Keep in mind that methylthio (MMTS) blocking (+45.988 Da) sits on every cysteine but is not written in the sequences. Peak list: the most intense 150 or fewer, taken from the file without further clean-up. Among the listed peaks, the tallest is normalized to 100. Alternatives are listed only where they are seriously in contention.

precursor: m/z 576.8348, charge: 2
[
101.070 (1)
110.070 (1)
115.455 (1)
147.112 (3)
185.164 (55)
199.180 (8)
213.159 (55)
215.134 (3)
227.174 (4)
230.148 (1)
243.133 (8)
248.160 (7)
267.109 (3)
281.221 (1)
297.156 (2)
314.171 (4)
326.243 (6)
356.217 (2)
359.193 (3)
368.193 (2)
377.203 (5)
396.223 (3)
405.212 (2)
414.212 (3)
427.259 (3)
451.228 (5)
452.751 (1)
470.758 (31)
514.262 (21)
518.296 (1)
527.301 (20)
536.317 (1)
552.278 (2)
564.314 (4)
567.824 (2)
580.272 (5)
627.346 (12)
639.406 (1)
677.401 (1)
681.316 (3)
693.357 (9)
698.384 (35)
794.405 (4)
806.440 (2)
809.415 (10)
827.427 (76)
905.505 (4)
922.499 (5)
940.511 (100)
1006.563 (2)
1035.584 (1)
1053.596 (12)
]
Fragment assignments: 147.112 y1 +K; 248.160 y2 +T; 377.203 y3 +E; 514.262 y4 +H; 627.346 y5 +I; 698.384 y6 +A; 827.427 y7 +E; 414.212 y7^2; 940.511 y8 +I; 470.758 y8^2; 1053.596 y9 +L; 527.301 y9^2; 213.159 b2 +VL; 326.243 b3 +I; 639.406 b6 +EAI; 905.505 b8 +HE; 1006.563 b9 +T; 230.148 y2-H2O; 359.193 y3-H2O; 809.415 y7-H2O; 405.212 y7-H2O^2; 922.499 y8-H2O; 1035.584 y9-H2O; 518.296 y9-H2O^2; 185.164 a2; 567.824 prec-H2O^2; 199.180 LI-CO internal; 227.174 LI internal; 243.133 IE internal; 267.109 HE internal; 314.171 IEA internal; 356.217 LIE internal; 451.228 EAIH internal; 110.070 H immonium
Candidates, best first:
  VLIEAIHETK - 99%
Chemical formula: C52H89N13O16
Precursor mass error: +0.0 ppm
Bond coverage: 9 of 9
Measured neutral mass: 1151.655 Da

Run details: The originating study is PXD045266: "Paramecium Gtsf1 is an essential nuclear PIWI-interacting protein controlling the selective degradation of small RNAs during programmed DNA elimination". Organism: Paramecium triaurelia. Recorded for this sample: strain: 51; material: whole cells; time: about 1.5 h before onset of autogamy; extract: anti-FLAG immunoprecipitation. Digestion: trypsin. MS used: LTQ Orbitrap Elite.